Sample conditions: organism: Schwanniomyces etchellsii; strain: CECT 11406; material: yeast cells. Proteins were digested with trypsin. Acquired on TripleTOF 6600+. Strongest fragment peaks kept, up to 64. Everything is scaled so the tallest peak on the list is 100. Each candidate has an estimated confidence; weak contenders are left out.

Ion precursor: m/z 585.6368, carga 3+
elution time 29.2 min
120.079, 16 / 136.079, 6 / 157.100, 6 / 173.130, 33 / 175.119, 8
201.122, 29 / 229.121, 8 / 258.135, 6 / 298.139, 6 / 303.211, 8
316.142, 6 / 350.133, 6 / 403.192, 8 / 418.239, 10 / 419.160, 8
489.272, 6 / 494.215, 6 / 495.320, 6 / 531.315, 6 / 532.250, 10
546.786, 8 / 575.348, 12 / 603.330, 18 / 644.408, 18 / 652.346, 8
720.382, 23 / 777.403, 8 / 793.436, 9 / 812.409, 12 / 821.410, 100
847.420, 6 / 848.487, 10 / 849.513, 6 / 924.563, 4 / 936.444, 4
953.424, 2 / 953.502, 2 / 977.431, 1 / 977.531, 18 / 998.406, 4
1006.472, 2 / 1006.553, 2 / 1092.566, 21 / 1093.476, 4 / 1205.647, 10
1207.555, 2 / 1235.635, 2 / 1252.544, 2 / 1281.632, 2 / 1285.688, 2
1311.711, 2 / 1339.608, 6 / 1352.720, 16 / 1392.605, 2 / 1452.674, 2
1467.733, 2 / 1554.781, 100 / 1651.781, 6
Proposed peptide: LSDSFLDEGFILDKR, 99%
Mods: none
Molecular formula: C79H123N19O26
Calculated mass: 1753.8887 Da
Error: -0.1 ppm
Bonds covered: 13 of 14
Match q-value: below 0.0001
Fragment assignments: 120.079 is immonium F | 173.130 is a2 | 175.119 is y1 | 201.122 is b2 | 298.139 is b3-H2O | 303.211 is y2 | 350.133 is internal DSF | 418.239 is y3 | 489.272 is y8(2+) | 531.315 is y4 | 532.250 is b5-H2O | 546.786 is y9(2+) | 603.330 is y10(2+) | 644.408 is y5 | 720.382 is y12(2+) | 812.409 is y14-H2O(2+) | 821.410 is y14(2+) | 848.487 is y7 | 977.531 is y8 | 1092.566 is y9 | 1093.476 is b10-H2O | 1205.647 is y10 | 1352.720 is y11 | 1452.674 is b13 | 1554.781 is y13